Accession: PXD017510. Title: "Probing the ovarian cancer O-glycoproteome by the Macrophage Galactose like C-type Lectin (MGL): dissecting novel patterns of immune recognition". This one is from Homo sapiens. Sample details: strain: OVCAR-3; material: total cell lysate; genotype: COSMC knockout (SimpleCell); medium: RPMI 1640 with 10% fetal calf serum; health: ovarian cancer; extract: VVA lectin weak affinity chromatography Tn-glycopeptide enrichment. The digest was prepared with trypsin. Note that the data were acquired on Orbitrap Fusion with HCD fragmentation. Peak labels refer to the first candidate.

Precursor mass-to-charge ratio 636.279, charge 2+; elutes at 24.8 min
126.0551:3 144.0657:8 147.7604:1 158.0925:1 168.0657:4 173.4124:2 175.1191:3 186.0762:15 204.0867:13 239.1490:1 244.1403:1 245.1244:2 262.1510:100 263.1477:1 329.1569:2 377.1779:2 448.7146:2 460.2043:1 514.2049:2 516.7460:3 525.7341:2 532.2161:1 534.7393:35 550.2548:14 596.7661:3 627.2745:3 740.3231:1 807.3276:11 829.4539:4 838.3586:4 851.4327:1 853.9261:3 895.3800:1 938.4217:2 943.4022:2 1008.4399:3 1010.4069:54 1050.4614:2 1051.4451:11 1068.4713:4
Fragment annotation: 175.12 (y1), 262.15 (y2), 377.18 (y3), 943.40 (y6), 550.25 (y7²⁺), 329.16 (b3), 895.38 (b6), 1010.41 (b7), 158.09 (y1-NH3), 244.14 (y2-H2O), 245.12 (y2-NH3), 627.27 (precursor-H2O²⁺)
First choice: GDRFS(+203.08)EDSR
Certainty: 0.85
Modifications: an N-acetylhexosamine on S5
Formula: C50H78N16O23
Intensity explained: 57%
Protein match: Receptor-type tyrosine-protein phosphatase gamma (PTPRG, P23470)
Residues: 704-712
Organism: Homo sapiens
Stretches of unproven order: G1-D2, F4-E6